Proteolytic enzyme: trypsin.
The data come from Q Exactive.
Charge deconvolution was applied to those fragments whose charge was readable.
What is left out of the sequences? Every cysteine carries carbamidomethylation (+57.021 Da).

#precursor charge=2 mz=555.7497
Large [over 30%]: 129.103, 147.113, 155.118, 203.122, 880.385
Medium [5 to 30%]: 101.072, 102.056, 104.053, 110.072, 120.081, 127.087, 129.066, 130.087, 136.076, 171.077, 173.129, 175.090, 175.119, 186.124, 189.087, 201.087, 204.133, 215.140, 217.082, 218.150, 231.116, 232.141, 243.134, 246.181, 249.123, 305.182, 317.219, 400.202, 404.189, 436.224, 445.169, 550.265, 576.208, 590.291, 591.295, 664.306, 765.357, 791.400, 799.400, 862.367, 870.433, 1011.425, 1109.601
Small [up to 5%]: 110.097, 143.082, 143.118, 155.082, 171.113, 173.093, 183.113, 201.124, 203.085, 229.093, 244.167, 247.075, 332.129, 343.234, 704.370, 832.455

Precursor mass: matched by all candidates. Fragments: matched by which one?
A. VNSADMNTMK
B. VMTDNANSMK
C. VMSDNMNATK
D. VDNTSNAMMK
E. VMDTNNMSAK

Answer: E
Ion matches (b and y): 2 for A, 6 for B, 4 for C, 2 for D and 10 for E.

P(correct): 99%
Ions assigned:
imm. M 104.053
y(1)-18 129.103
y(1)-17 130.087
y(1) 147.113
internal-DT-28 189.087
y(2)-17 201.124
a(2) 203.122
internal-DT 217.082
y(2) 218.150
internal-NN 229.093
b(2) 231.116
internal-MD 247.075
y(3) 305.182
y(4) 436.224
internal-DTNN 445.169
y(5) 550.265
y(6) 664.306
y(7) 765.357
y(8)-18 862.367
y(8) 880.385
y(9) 1011.425